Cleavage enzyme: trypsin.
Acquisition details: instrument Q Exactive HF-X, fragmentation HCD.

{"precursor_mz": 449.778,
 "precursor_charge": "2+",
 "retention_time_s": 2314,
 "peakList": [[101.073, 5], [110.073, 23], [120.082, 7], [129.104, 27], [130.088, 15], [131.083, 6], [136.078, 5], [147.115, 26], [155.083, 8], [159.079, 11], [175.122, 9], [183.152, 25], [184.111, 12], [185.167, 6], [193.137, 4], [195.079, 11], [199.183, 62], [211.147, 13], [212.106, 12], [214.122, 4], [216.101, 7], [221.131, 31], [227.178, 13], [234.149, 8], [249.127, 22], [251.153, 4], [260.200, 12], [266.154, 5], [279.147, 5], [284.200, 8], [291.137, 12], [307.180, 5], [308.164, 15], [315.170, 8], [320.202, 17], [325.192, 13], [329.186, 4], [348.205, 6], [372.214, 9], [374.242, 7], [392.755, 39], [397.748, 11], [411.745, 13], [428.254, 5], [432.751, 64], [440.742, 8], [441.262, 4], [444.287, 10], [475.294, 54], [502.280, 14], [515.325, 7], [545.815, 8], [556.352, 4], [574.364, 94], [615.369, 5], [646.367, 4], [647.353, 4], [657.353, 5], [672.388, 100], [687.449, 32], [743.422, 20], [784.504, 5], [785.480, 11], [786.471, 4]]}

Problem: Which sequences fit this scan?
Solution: NPLVTNLK [secure, 99%]

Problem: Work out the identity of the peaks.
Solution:
574.364	y5
475.294	y4
392.755	y7²⁺
687.449	y6
129.104	y1-H2O
147.115	y1
308.164	b3-NH3
130.088	y1-NH3
325.192	b3
184.111	a2
260.200	y2
212.106	b2
195.079	b2-NH3
315.170	int. VTN
374.242	y3
784.504	y7
428.254	int. LVTN
307.180	b3-H2O
556.352	y5-H2O
441.262	precursor-NH3²⁺
329.186	int. TNL
Likely interfering peptide: LIGLQAQR, 2+, precursor 449.78. Ions: y1 175.122, b2 227.178, b3 284.200, y4 502.280, y5 615.369, y6 672.388